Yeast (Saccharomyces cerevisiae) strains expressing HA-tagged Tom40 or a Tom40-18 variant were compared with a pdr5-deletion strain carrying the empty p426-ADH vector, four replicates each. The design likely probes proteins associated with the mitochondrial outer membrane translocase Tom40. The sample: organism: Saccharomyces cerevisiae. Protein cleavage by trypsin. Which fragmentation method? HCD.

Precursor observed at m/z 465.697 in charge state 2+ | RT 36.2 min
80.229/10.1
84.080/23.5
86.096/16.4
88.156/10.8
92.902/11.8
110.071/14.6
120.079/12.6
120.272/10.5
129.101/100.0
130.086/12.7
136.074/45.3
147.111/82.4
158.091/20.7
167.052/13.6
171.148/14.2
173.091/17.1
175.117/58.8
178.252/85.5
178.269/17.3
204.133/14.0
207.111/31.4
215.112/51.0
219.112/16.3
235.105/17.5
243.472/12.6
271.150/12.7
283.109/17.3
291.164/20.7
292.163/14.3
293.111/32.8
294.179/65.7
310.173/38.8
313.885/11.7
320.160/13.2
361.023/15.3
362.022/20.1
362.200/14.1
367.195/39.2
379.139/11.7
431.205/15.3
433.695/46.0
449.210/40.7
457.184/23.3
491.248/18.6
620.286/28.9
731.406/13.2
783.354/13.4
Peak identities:
ion	m/z
y1	147.11
y2	204.13
y3	291.16
y4	362.20
y5	491.25
y6	620.29
y7	783.35
y1-H2O	129.10
y1-NH3	130.09
y4-NH3^2	173.09
a2	283.11
p-CH4SO^2	433.70
p-NH3^2	457.18
immonium K-NH3	84.08
immonium Y	136.07
Best match: M[+15.9949]YEEASGK
Probability correct: 0.99
Competing matches: none
Elemental formula: C38H59N9O16S
Calculated monoisotopic mass: 929.3800 Da
Bond coverage: 7 of 7
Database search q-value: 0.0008
Order not shown by the fragments: none